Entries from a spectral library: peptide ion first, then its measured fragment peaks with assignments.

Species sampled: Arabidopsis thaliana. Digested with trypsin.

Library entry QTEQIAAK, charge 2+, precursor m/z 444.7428
(140.070 355)  (147.112 535) [y(1)]  (167.069 133)  (175.118 196)  (185.092 273)  (195.074 75)
(199.180 214)  (212.103 84) [b(2)-H2O]  (213.087 217) [b(2)-NH3]  (218.149 627) [y(2)]  (240.097 257) [internal EQ-H2O]  (258.107 64) [internal EQ]
(289.185 774) [y(3)]  (308.162 63)  (341.143 111) [b(3)-H2O]  (342.125 69) [b(3)-NH3]  (359.027 1000)  (402.270 341) [y(4)]
(435.736 950) [precursor-H2O^2]  (461.661 63)  (464.402 63)  (469.200 384) [b(4)-H2O]  (474.231 111)  (513.299 246) [y(5)-NH3]
(517.304 95)  (530.329 299) [y(5)]  (554.291 76)  (575.279 217)  (582.286 366) [b(5)-H2O]  (624.333 65)
(641.363 241) [y(6)-H2O]  (643.308 154)  (653.326 367) [b(6)-H2O]  (659.373 389) [y(6)]  (660.331 267)  (674.326 87)
(689.355 349)  (750.369 64)  (760.412 191) [y(7)]  (773.413 408)
Confidence: very high, 99%

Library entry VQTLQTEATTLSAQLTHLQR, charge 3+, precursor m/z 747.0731
(175.119 97) [y(1)]  (187.143 148) [internal TL-CO]  (194.079 86)  (211.107 207) [b(2)-NH3]  (212.100 83)  (213.087 72)
(215.139 85) [internal TL]  (228.134 490) [b(2)]  (230.113 108) [internal QT]  (303.176 129) [y(2)]  (311.168 226) [b(3)-H2O]  (329.181 278) [b(3)]
(343.197 120) [internal QTL]  (416.261 153) [y(3)]  (527.292 85) [y(9)^2]  (553.319 262) [y(4)]  (634.358 88) [y(11)^2]  (654.368 354) [y(5)]
(684.882 111) [y(12)^2]  (708.043 117)  (720.400 170) [y(13)^2]  (767.451 263) [y(6)]  (784.920 175) [y(14)^2]  (835.444 470) [y(15)^2]
(881.958 135)  (890.964 363) [y(16)-NH3^2]  (895.508 333) [y(7)]  (899.474 338) [y(16)^2]  (956.015 252) [y(17)^2]  (966.545 400) [y(8)]
(997.531 147) [y(18)-H2O^2]  (1006.539 567) [y(18)^2]  (1036.547 96) [y(9)-NH3]  (1053.577 1000) [y(9)]  (1166.663 446) [y(10)]  (1267.707 470) [y(11)]
(1368.759 446) [y(12)]  (1439.793 355) [y(13)]  (1568.832 191) [y(14)]  (1669.880 211) [y(15)]
Confidence: very high, 99%

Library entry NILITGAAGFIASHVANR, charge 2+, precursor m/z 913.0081
(175.117 43) [y(1)]  (199.180 28) [internal IL-CO]  (200.138 275) [a(2)]  (202.081 160)  (227.175 35) [internal IL]  (228.133 360) [b(2)]
(313.222 40) [a(3)]  (315.164 95)  (341.216 497) [b(3)]  (360.197 73) [y(3)]  (388.255 30)  (454.302 74) [b(4)]
(459.264 51) [y(4)]  (555.349 45) [b(5)]  (596.325 47) [y(5)]  (629.395 29)  (635.833 34) [y(13)^2]  (683.347 83) [y(6)]
(686.356 90) [y(14)^2]  (742.900 63) [y(15)^2]  (754.389 152) [y(7)]  (799.439 111) [y(16)^2]  (867.477 146) [y(8)]  (903.999 62) [precursor-H2O^2]
(1014.545 111) [y(9)]  (1035.547 36)  (1046.524 83)  (1071.564 501) [y(10)]  (1142.600 372) [y(11)]  (1175.563 82)
(1213.641 174) [y(12)]  (1270.658 553) [y(13)]  (1306.615 58)  (1353.696 44) [y(14)-H2O]  (1363.630 161)  (1371.706 1000) [y(14)]
(1465.798 32) [b(15)]  (1484.787 389) [y(15)]  (1510.700 87)  (1597.876 132) [y(16)]
Confidence: very high, 99%

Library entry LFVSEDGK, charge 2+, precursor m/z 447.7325
(140.867 31)  (147.112 58) [y(1)]  (149.023 82)  (149.407 28)  (154.967 30)  (171.293 28)
(175.117 66)  (176.105 55)  (187.107 43) [y(2)-NH3]  (193.787 33)  (204.131 340) [y(2)]  (215.137 58)
(217.080 37) [internal SE]  (221.127 432)  (233.164 520) [a(2)]  (247.973 38)  (261.158 236) [b(2)]  (319.161 230) [y(3)]
(359.027 89)  (361.025 331)  (430.192 57) [y(4)-H2O]  (458.269 736)  (535.235 547) [y(5)]  (551.580 49)
(634.303 1000) [y(6)]  (652.365 79)  (744.267 56)  (781.370 451) [y(7)]  (860.447 68)
Confidence: very high, 99%

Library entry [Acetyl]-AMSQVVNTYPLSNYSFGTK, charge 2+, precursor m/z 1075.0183
(201.070 32)  (216.098 109) [internal SQ]  (245.094 264) [b(2)]  (305.181 64) [y(3)]  (314.116 146) [b(3)-H2O]  (315.165 77) [internal SQV]
(329.127 50) [internal MSQ-H2O]  (331.142 32)  (332.126 193) [b(3)]  (347.137 112) [internal MSQ]  (349.155 44)  (442.174 197) [b(4)-H2O]
(446.205 30) [internal MSQV]  (452.249 66) [y(4)]  (460.184 416) [b(4)]  (539.281 111) [y(5)]  (559.253 554) [b(5)]  (575.282 40) [internal PLSNY]
(603.316 76)  (658.322 126) [b(6)]  (702.344 86) [y(6)]  (791.374 29)  (816.384 79) [y(7)]  (855.400 183) [b(8)-H2O]
(873.412 112) [b(8)]  (903.420 135) [y(8)]  (1095.531 62)  (1113.554 1000) [y(10)]  (1158.547 35)  (1258.608 53) [y(11)-H2O]
(1276.617 401) [y(11)]  (1359.651 35) [y(12)-H2O]  (1377.667 155) [y(12)]  (1474.688 194) [y(13)-NH3]  (1491.706 462) [y(13)]  (1512.748 52)
(1573.755 164) [y(14)-NH3]  (1590.774 406) [y(14)]  (1672.829 58) [y(15)-NH3]  (1689.843 112) [y(15)]
Confidence: very high, 99%